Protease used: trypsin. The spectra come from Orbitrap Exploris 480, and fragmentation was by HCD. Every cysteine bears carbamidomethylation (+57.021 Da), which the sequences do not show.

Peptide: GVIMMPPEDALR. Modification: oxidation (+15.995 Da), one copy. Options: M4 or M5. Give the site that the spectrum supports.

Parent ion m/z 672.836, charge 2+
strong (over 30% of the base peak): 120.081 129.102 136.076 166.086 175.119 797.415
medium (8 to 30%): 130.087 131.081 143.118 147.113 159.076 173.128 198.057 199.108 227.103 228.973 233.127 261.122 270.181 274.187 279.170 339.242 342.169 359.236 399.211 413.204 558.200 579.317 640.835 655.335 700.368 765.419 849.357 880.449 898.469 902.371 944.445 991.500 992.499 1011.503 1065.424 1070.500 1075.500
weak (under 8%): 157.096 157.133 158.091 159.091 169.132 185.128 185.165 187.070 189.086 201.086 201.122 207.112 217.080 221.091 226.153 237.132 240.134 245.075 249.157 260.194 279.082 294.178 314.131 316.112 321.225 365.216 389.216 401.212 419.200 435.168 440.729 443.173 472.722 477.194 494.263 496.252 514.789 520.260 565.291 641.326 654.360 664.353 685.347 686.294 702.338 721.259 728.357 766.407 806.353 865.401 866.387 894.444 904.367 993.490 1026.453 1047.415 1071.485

The modification lies on M5, hence GVIMM[+15.9949]PPEDALR. M5, not M4, is consistent with y8²⁺ at 472.722 and y8 at 944.445.

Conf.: 0.98
Peak annotations:
129.10: a2
157.10: b2
158.09: y1-NH3
175.12: y1
270.18: b3
316.11: internal EDA
342.17: y6-NH3²⁺
359.24: y3
399.21: y7²⁺
440.73: y8-CH4SO²⁺
472.72: y8²⁺
640.84: precursor-CH4SO²⁺
700.37: y6
797.42: y7
880.45: y8-CH4SO
944.45: y8
1075.50: y9